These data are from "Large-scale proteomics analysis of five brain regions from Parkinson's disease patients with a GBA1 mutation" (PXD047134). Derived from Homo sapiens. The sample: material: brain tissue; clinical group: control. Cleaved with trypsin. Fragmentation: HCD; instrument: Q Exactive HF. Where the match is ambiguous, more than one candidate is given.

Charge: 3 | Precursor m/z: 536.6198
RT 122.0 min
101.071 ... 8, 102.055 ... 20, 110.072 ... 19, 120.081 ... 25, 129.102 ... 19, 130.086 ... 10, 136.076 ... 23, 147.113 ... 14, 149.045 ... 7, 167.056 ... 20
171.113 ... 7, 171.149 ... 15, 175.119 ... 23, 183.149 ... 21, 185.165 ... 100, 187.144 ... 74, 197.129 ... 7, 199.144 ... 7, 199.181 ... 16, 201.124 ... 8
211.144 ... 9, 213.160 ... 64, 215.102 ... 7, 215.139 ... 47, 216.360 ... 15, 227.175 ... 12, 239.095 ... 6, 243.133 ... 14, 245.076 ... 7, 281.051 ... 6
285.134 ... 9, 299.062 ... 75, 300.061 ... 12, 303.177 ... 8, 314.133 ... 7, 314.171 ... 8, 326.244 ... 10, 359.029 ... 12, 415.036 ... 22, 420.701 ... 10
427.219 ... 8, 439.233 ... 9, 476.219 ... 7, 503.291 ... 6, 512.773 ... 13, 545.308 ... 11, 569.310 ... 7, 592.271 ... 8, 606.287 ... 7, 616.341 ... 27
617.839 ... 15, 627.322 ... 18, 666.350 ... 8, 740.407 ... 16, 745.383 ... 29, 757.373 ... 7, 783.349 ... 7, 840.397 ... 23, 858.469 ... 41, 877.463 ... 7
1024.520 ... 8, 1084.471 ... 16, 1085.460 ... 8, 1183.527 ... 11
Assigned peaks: 147.11 = y1 +K; 606.29 = y5; 840.40 = y7 +PH; 420.70 = y7++; 1084.47 = y9 +DE; 1183.53 = y10 +V; 592.27 = y10++; 213.16 = b2 +VL; 326.24 = b3 +L; 129.10 = y1-H2O; 130.09 = y1-NH3; 201.12 = y2-NH3; 476.22 = y8-H2O++; 185.17 = a2; 314.17 = internal-VVD; 102.06 = immonium E; 110.07 = immonium H
Candidate sequences:
1) VLLVVDEPHADW[+15.9949]AK, 0.70